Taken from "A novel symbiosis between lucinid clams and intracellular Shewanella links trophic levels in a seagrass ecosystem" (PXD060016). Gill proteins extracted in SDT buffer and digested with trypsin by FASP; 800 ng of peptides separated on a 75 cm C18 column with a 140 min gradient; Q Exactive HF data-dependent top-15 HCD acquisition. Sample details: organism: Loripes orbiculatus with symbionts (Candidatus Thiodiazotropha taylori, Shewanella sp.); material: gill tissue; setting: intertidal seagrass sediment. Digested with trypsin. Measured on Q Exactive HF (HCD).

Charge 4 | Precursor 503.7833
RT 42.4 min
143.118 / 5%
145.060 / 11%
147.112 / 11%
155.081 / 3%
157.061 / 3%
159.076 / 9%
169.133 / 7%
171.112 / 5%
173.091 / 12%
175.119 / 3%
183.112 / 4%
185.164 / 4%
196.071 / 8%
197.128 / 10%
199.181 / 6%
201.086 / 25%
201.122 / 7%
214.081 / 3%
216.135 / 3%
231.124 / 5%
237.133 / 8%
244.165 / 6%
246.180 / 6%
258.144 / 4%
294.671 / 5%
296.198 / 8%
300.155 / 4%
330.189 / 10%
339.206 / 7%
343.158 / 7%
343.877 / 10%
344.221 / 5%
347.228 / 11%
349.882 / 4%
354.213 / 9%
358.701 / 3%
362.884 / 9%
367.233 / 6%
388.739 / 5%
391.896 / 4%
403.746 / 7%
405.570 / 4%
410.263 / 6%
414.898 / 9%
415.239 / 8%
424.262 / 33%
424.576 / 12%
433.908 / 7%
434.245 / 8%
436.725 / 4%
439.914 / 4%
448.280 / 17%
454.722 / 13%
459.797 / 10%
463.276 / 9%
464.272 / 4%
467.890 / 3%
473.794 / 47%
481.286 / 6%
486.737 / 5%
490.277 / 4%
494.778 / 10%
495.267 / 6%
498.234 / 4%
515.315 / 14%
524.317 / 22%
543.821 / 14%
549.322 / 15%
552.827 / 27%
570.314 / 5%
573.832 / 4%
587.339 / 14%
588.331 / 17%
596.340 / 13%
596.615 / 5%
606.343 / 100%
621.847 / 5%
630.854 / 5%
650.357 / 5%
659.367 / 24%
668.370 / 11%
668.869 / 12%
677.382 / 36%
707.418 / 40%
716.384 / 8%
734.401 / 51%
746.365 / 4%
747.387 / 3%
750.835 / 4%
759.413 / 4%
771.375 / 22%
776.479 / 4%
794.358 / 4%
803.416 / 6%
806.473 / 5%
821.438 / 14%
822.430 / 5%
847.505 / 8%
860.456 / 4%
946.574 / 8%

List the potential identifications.
SKKHPVVAVTGSSGAGTTTVK 0.99

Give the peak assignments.
143.118: internal-VA-28, 145.060: internal-GS, 147.112: y1, 159.076: internal-TG, 169.133: internal-PV-28, 171.112: internal-VA, 183.112: internal-VT-18, 197.128: internal-PV, 201.122: internal-VT, 216.135: b2, 246.180: y2, 258.144: internal-VTG, 294.671: y6-18^2, 296.198: internal-PVV, 330.189: y7-18^2, 339.206: b6^2, 347.228: y3, 349.882: b10^3, 358.701: y8-18^2, 367.233: internal-PVVA, 388.739: b7^2, 424.262: b8^2, 448.280: y4, 463.276: b4-18, 473.794: b9^2, 481.286: b4, 515.315: b10-18^2, 524.317: b10^2, 543.821: b11-18^2, 549.322: y5, 552.827: b11^2, 587.339: b12-18^2, 588.331: y6-18, 596.340: b12^2, 606.343: y6, 630.854: b13-18^2, 659.367: y7-18, 668.370: b14^2, 668.869: b14^2 isotope, 677.382: y7, 716.384: y8-18, 734.401: y8, 776.479: b7, 803.416: y9-18, 821.438: y9, 847.505: b8, 946.574: b9

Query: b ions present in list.
b2, b4, b6, b7, b8, b9, b10, b11, b12 and b14.

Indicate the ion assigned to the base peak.
m/z 606.343 represents y6, namely the last 6 residues (GTTTVK), charge 1+.

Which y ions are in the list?
y1, y2, y3, y4, y5, y6, y7, y8 and y9.

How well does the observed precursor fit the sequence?
m/z (calc) = 503.7838; error = -1.0 ppm.